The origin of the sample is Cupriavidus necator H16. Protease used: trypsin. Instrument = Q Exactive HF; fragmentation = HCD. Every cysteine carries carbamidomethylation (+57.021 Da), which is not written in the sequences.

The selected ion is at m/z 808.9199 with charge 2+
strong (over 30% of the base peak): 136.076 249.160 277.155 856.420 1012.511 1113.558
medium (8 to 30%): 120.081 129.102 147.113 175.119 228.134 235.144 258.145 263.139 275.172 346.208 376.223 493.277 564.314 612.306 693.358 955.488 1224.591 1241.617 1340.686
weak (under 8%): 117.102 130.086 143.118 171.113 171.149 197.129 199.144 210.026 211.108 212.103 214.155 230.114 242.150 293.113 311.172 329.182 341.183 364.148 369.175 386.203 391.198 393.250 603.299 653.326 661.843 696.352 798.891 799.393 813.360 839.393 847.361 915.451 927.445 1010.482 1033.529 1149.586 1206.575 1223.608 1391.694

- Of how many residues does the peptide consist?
  Number of residues: 14.

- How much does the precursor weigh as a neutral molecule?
  1615.825 Da, obtained as 2 × (m/z − 1.00728).

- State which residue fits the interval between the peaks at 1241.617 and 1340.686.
  The distance between the peaks is 99.069, which fits the residue mass of valine (V), 99.068.

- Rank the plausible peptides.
  IYVQTGVYEAFAQK
Confidence: confident

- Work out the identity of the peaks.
  277.155,b2+
249.160,a2+
1113.558,y10+
136.076,imm Y
1012.511,y9+
856.420,y7+
1224.591,y11-NH3+
1340.686,y12+
228.134,internal-VQ
1241.617,y11+
564.314,y5+
493.277,y4+
346.208,y3+
693.358,y6+
376.223,b3+
147.113,y1+
612.306,y11-H2O++
235.144,internal-YV-CO
129.102,y1-H2O+
955.488,y8+
258.145,y2-NH3+
120.081,imm F
275.172,y2+
263.139,internal-YV
230.114,internal-QT
329.182,y3-NH3+
130.086,y1-NH3+
391.198,internal-YVQ
1223.608,y11-H2O+
212.103,internal-QT-H2O
661.843,y12-H2O++
364.148,internal-YEA
386.203,internal-VQTG
293.113,internal-YE
839.393,y7-NH3+

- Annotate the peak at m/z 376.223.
  mz=376.223; ion=b3+; description=the first 3 residues (IYV), charge 1+

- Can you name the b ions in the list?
  b2 and b3.

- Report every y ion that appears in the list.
  y1, y2, y3, y4, y5, y6, y7, y8, y9, y10, y11 and y12.